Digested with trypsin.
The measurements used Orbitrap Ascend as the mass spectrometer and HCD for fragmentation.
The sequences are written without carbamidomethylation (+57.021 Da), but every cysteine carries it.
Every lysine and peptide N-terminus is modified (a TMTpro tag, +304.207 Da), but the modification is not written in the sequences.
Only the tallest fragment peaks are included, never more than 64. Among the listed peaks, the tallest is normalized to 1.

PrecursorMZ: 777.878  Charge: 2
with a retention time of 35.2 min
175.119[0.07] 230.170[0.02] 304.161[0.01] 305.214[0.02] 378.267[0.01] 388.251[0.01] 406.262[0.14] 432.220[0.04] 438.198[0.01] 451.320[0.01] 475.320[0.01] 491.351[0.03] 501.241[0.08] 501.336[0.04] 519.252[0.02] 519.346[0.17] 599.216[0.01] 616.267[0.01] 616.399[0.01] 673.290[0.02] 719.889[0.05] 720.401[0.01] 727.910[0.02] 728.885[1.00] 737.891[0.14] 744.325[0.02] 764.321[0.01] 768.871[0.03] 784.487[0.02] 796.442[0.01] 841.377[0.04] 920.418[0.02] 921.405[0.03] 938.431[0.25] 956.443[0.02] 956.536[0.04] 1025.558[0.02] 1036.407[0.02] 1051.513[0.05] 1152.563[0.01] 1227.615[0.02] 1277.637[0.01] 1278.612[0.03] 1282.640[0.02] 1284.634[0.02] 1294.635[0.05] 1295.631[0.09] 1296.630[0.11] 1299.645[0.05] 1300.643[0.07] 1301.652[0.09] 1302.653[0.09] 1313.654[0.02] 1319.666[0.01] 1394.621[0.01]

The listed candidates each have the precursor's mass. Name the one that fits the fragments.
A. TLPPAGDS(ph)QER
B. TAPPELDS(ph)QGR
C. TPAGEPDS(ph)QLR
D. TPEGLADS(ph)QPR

Best fit: A

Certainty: 0.99
Matched peaks: 175.119 is y1+ | 304.161 is y2+ | 305.214 is whole tag | 378.267 is a1+ | 406.262 is b1+ | 432.220 is y3+ | 438.198 is int. PPAGD | 491.351 is a2+ | 501.241 is y4-H3PO4+ | 501.336 is b2-H2O+ | 519.346 is b2+ | 599.216 is y4+ | 616.267 is y5-H3PO4+ | 616.399 is b3+ | 673.290 is y6-H3PO4+ | 728.885 is p-H3PO4++ | 744.325 is y7-H3PO4+ | 768.871 is p-H2O++ | 784.487 is b5+ | 841.377 is y8-H3PO4+ | 938.431 is y9-H3PO4+ | 956.536 is b7+ | 1025.558 is b8-H3PO4+ | 1036.407 is y9+ | 1051.513 is y10-H3PO4+